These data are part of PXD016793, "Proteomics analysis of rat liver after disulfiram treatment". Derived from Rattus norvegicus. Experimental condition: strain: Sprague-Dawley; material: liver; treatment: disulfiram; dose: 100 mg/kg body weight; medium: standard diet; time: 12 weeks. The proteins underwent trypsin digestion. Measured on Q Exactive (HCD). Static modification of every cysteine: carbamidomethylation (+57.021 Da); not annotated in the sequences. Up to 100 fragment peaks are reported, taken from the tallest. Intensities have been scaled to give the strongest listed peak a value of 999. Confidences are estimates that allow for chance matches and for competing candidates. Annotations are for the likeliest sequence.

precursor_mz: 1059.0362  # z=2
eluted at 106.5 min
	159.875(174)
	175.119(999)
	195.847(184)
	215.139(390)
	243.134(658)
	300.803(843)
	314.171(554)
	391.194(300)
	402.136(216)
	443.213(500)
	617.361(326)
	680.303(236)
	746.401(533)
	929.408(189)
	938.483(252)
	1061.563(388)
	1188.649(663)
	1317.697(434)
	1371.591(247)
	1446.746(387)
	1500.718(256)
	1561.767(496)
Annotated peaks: 175.119 y1; 391.194 y3; 617.361 y5; 746.401 y6; 1188.649 y10; 1317.697 y11; 1446.746 y12; 1561.767 y13; 243.134 b2; 314.171 b3; 443.213 b4; 929.408 b8; 1500.718 b13; 215.139 a2
Hits:
1. LEAELDEEKNTVELLTDR, very strong, 99%
Modified residues: none | Calculated monoisotopic mass: 2116.0536 Da | Intensity explained: 72% | Bonds covered: 11 of 17 | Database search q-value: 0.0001 | Precursor neutral mass: 2116.058 Da | Residues whose order the peaks leave open: L1-E2, K9-V12, T16-D17